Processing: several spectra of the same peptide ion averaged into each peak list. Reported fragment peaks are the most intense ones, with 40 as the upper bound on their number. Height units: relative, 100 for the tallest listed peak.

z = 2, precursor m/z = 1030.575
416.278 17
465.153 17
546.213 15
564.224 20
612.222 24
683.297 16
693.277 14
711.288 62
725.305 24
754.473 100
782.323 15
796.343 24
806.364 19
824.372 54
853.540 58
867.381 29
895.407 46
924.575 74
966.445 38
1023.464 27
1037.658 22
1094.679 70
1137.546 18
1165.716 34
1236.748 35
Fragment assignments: 416.278 y(4) | 754.473 y(8) | 853.540 y(9) +V | 924.575 y(10) +A | 1037.658 y(11) +L | 1094.679 y(12) +G | 1165.716 y(13) +A | 1236.748 y(14) +A | 564.224 b(5) | 711.288 b(6) +F | 824.372 b(7) +I | 895.407 b(8) +A | 966.445 b(9) +A | 1023.464 b(10) +G | 546.213 b(5)-H2O | 693.277 b(6)-H2O | 806.364 b(7)-H2O | 683.297 a(6) | 465.153 int. DDSF
Peptide matches:
1) VDDSFFIAAGLAVPVAAVIGK 99%
Modified residues: none
Molecular formula: C97H154N22O27
Calculated monoisotopic mass: 2059.1354 Da
Intensity explained: 85%
Order taken from the database: V1-F5, P14-A17, V18-K21

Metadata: organism=Zea mays. MS2 fragmentation method: CID.